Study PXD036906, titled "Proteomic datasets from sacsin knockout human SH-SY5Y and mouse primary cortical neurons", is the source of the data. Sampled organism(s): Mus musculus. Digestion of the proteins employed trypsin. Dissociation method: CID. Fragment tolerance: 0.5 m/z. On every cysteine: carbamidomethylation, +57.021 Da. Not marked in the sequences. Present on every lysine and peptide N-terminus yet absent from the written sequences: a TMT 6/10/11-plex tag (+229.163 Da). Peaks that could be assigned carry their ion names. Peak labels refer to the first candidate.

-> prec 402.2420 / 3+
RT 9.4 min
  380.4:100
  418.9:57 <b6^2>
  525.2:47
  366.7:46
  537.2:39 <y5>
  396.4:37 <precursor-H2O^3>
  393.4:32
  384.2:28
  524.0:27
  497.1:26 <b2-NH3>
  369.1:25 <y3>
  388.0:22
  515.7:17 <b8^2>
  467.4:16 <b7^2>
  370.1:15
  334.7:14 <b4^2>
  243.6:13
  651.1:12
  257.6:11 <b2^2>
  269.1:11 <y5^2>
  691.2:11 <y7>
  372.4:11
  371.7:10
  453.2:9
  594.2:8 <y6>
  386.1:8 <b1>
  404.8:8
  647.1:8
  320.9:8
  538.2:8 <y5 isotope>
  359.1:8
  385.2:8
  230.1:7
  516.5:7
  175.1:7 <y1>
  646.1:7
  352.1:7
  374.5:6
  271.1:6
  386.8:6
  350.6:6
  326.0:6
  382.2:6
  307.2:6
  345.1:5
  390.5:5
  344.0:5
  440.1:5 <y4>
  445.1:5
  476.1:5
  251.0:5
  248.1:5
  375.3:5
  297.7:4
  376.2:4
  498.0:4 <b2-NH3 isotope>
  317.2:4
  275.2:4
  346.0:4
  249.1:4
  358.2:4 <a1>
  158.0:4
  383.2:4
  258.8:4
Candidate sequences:
#1 RQPGPAPPR (almost certain)
PTMs: only the fixed ones
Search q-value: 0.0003
Species: Mus musculus
Precursor neutral mass: 1203.704 Da